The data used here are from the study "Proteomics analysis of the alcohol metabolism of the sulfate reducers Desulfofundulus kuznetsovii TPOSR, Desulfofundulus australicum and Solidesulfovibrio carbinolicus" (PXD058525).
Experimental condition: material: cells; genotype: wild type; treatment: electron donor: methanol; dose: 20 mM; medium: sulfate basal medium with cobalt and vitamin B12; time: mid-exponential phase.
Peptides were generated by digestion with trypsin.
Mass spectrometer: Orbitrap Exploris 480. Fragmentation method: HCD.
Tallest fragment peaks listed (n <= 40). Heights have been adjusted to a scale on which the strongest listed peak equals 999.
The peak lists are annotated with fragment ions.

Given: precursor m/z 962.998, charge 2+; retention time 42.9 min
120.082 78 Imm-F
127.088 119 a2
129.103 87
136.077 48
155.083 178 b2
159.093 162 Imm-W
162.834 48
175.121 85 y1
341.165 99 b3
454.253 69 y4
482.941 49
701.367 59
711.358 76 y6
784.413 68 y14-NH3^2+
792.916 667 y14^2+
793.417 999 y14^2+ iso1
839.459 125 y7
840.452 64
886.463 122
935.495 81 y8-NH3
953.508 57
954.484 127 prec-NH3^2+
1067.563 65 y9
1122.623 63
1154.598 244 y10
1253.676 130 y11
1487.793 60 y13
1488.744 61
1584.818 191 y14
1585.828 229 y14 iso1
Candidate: GPWPSFVSDIKQEAAHR (confident)
PTMs: none
Molecular formula: C87H129N25O25
Theoretical neutral mass: 1923.9591 Da
Backbone bonds with an ion: 10 of 16
Source protein: Dissimilatory-type sulfite reductase subunit alpha (dsrA, A0A4P6I528)
Neutral mass: 1923.981 Da